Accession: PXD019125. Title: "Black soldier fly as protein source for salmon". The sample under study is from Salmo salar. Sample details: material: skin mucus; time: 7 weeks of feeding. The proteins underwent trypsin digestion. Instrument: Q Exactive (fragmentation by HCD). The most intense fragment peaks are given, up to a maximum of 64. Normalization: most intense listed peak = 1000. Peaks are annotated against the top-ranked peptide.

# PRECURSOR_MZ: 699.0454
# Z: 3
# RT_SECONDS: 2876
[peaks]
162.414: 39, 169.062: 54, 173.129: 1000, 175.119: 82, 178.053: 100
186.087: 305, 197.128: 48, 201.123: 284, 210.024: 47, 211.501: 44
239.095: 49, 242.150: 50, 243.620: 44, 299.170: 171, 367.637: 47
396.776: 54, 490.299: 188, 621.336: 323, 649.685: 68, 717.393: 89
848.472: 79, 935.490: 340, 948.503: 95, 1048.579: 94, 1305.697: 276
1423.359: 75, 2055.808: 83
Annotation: 175.119 -> y1 +R, 490.299 -> y4 +TTL, 621.336 -> y5 +M, 848.472 -> y7 +NL, 935.490 -> y8 +S, 1048.579 -> y9 +L, 1305.697 -> y11 +EQ, 717.393 -> y12 2+ +K, 201.123 -> b2 +TV, 173.129 -> a2, 186.087 -> int GQ, 242.150 -> int QL, 299.170 -> int GQL
Potential peptides:
  TVGQLYKEQLSNLMTTLR, probability 0.99
Mods: none
Calculated monoisotopic mass: 2094.1143 Da
Precursor error: +0.0 ppm
Intensity explained: 79%
Bonds covered: 9 of 17
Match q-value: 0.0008